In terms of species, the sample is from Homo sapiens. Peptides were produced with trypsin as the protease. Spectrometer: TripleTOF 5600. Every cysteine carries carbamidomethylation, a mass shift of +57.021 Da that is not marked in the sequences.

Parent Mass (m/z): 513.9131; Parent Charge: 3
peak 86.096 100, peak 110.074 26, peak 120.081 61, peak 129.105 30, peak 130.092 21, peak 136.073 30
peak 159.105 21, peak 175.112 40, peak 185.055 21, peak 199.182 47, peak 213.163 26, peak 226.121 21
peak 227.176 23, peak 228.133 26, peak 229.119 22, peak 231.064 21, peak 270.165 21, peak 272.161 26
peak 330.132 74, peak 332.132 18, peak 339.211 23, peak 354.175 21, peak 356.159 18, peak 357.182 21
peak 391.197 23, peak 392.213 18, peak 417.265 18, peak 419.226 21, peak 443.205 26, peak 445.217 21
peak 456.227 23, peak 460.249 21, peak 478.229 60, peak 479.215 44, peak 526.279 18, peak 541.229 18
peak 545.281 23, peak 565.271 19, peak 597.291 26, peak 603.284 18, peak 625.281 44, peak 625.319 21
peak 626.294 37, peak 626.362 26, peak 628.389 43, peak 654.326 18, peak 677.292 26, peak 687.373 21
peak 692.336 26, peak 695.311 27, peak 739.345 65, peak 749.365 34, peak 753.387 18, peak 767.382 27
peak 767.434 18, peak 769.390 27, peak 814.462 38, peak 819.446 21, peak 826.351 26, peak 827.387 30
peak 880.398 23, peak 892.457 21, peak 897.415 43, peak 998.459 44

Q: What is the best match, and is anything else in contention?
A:
  DDVIVTASNFSSER, firm, 99%

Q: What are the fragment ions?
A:
immonium L/I	86.096
immonium F	120.081
b_2	231.064
internal VTA	272.161
b_3	330.132
y_3	391.197
y_4	478.229
y_11-NH3^2	597.291
b_6-H2O	625.319
y_6	739.345
y_8-NH3	880.398
y_8	897.415
y_9	998.459

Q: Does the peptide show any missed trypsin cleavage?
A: None.